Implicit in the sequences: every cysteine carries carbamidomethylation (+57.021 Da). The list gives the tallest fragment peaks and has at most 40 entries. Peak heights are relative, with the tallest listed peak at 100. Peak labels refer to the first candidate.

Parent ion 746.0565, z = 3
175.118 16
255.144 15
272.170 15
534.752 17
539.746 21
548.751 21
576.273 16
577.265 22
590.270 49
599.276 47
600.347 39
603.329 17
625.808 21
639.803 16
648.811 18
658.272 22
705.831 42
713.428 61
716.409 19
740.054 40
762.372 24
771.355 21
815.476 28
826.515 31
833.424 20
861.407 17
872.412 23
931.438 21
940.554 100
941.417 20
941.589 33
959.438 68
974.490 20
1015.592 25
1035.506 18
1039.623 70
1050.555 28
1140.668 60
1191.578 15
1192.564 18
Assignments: {"y1": 175.118, "y2-NH3": 255.144, "y2": 272.170, "b9-H2O^2+": 539.746, "b9^2+": 548.751, "b10-H2O^2+": 590.270, "b10^2+": 599.276, "y5": 600.347, "b11-H2O^2+": 639.803, "b11^2+": 648.811, "b5": 658.272, "b12^2+": 705.831, "y6": 713.428, "precursor-H2O^3+": 740.054, "b13^2+": 762.372, "b6": 771.355, "y7": 826.515, "b7": 872.412, "a8": 931.438, "y8": 940.554, "b8": 959.438, "b17-NH3^2+": 974.490, "y9": 1039.623, "y10": 1140.668}
Top candidate: DRQEELTSHTVNLLTNIPR
ID confidence: very high
PTMs: none
Chemical formula: C94H158N30O33
Monoisotopic mass: 2235.1608 Da
Mass error: -5.8 ppm
Protein's organism: Mytilus edulis
Observed mass: 2235.148 Da
Stretches of unproven order: D1-E5, T15-I17

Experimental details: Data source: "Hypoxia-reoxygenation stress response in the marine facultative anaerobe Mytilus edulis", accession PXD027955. Organism(s): Mytilus edulis. The proteins were cleaved with trypsin. Data acquired on Q Exactive.